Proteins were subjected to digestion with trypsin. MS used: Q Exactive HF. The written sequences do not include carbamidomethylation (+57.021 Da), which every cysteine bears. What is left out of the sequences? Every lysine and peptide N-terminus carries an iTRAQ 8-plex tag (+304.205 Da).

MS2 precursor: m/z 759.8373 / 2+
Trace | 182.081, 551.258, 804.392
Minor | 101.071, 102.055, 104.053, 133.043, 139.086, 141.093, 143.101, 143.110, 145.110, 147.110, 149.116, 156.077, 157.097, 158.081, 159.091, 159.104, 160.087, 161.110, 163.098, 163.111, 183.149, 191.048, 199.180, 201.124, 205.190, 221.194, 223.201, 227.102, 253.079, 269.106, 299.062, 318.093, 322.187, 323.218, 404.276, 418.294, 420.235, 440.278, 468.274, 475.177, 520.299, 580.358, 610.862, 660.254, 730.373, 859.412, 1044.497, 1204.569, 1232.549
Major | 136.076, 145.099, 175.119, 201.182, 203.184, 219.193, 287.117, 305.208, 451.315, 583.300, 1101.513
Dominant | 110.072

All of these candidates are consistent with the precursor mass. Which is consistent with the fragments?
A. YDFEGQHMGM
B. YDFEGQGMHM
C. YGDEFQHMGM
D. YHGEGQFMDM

B = YDFEGQGMHM. Match counts for b and y ions: 7 for A, 10 for B, 3 for C and 1 for D.

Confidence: firm, 99%
Peak labels:
y2: 287.117
y4: 475.177
y6: 660.254
b1: 468.274
b2: 583.300
b3: 730.373
b4: 859.412
b6: 1044.497
b7: 1101.513
b8: 1232.549
y2-H2O: 269.106
a1: 440.278
imm Q: 101.071
imm E: 102.055
imm M: 104.053
imm H: 110.072
imm Y: 136.076